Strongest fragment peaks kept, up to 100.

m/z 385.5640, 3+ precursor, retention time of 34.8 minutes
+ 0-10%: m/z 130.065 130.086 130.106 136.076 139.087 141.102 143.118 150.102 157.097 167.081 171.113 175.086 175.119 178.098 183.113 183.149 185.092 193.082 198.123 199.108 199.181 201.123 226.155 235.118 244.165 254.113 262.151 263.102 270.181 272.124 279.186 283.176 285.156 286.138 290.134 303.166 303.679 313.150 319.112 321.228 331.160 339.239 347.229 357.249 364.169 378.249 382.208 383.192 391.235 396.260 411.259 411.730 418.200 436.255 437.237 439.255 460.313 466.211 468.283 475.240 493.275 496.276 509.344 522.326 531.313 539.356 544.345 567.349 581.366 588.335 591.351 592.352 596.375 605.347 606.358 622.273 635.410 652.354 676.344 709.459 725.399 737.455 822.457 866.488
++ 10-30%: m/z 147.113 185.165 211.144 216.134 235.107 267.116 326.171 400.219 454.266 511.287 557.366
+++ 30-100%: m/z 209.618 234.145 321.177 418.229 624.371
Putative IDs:
1) KPLDIGLPSSK (0.99)
Calculated mass: 1153.6707 Da
Error: -0.4 ppm
Explained intensity: 67%
Cleavages seen: 9 of 10
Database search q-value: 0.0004
Source protein: Glutamate receptor ionotropic, NMDA 2B (Grin2b, Q01097)
Location: 1021-1031
Taxon: Mus musculus
Measured neutral mass: 1153.670 Da
What each peak is: y1-NH3 130.086 | internal-IG-CO 143.118 | y1 147.113 | internal-PS-CO 157.097 | internal-PS-H2O 167.081 | internal-IG 171.113 | internal-PL-CO 183.149 | internal-PS 185.092 | y4^2+ 209.618 | internal-PL 211.144 | y2-H2O 216.134 | b2 226.155 | y2 234.145 | internal-PSS-H2O 254.113 | internal-PSS 272.124 | internal-DIG 286.138 | y3-H2O 303.166 | y3 321.177 | b3-H2O 321.228 | internal-PLD 326.171 | b3 339.239 | y4-H2O 400.219 | y4 418.229 | b4-H2O 436.255 | b4-NH3 437.237 | internal-PLDI 439.255 | b4 454.266 | b10-NH3^2+ 496.276 | y5 531.313 | a5 539.356 | b5 567.349 | y6 588.335 | a6 596.375 | b6-H2O 606.358 | b6 624.371 | a7 709.459 | b7 737.455

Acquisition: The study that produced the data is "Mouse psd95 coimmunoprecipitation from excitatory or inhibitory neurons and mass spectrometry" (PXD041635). This sample is of Mus musculus origin. Experimental condition: genotype: PSD95-GFP knock-in, Cre in vGAT inhibitory neurons; neuron type: inhibitory; extract: GFP nanobody pull-down of PSD95 complexes. Digestion protease: trypsin. Spectra were acquired by HCD fragmentation; the instrument was LTQ.